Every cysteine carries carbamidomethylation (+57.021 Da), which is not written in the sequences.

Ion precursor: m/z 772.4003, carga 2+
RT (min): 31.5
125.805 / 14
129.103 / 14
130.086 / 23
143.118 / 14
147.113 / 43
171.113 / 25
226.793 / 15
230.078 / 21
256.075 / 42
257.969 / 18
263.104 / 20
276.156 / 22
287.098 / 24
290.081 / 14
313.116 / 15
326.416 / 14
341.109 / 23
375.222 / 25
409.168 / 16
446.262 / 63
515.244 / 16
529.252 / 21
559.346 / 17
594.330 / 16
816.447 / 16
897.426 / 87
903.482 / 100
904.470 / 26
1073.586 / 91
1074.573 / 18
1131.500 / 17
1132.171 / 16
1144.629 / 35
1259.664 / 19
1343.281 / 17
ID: LGNDAGISQEIAVEK - 99%
Molecular formula: C65H110N18O25 | Monoisotopic mass: 1542.7890 Da | Explained intensity: 55% | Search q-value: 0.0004 | Species: Olea europaea | Neutral mass: 1542.786 Da
Explained peaks:
129.103 → y1-H2O+
130.086 → y1-NH3+
143.118 → a2+
147.113 → y1+
171.113 → b2+
230.078 → int ND
276.156 → y2+
287.098 → int GND
375.222 → y3+
446.262 → y4+
559.346 → y5+
816.447 → y7+
903.482 → y8+
1073.586 → y10+
1144.629 → y11+

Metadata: The material is from Olea europaea subsp. europaea. The study develops a workflow to analyse proteins and metabolites secreted by olive embryogenic cultures into their liquid conditioned medium, to explore factors affecting somatic embryogenesis competence. Secreted proteins were concentrated by lyophilization, precipitated, and identified by LC-MS/MS, while metabolites were profiled by NMR against fresh control medium. The digesting enzyme was trypsin. Instrument = Orbitrap Exploris 240.